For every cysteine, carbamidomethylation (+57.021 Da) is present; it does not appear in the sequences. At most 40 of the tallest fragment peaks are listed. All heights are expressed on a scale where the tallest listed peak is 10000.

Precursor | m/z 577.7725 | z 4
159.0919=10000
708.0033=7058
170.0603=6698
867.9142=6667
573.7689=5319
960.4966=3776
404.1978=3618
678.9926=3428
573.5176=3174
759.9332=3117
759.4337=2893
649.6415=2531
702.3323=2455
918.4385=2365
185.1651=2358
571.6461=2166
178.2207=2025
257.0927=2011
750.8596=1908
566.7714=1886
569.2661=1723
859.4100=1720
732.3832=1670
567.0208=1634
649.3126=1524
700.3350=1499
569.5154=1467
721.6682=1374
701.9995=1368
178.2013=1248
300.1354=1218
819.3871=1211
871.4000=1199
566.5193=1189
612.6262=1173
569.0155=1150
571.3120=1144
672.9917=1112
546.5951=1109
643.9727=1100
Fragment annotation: y3 (404.20); y11²⁺ (700.34); y12²⁺ (750.86); y13²⁺ (819.39); y13³⁺ (546.60); y14²⁺ (867.91); y15²⁺ (918.44); y15³⁺ (612.63); y17³⁺ (678.99); y18³⁺ (708.00); prec-NH3⁴⁺ (573.52); W immonium (159.09); prec-NH3⁴⁺ M+1 (573.77)
Proposed peptide: WSAQTPHTHNRTPENFPCK [very likely]
Mods: only the fixed ones | Formula: C100H146N32O30S | Precursor error: +0.2 ppm | Share of listed intensity explained: 47% | Bond coverage: 8 of 18 | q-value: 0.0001 | Protein: Plasminogen (PLG, P12545) | Protein's organism: Macaca mulatta | Order not shown by the fragments: A3-Q4, H9-F16, P17-K19

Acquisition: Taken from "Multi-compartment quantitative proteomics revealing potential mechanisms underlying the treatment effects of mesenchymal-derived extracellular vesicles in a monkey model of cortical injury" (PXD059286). The sample under study is from Macaca mulatta. Sample details: material: depleted plasma; health: cortical injury of primary motor cortex; time: 14 days after injury (before second infusion). The digest was prepared with trypsin. Peptides were fragmented with HCD and the spectra were recorded on Orbitrap Fusion Lumos.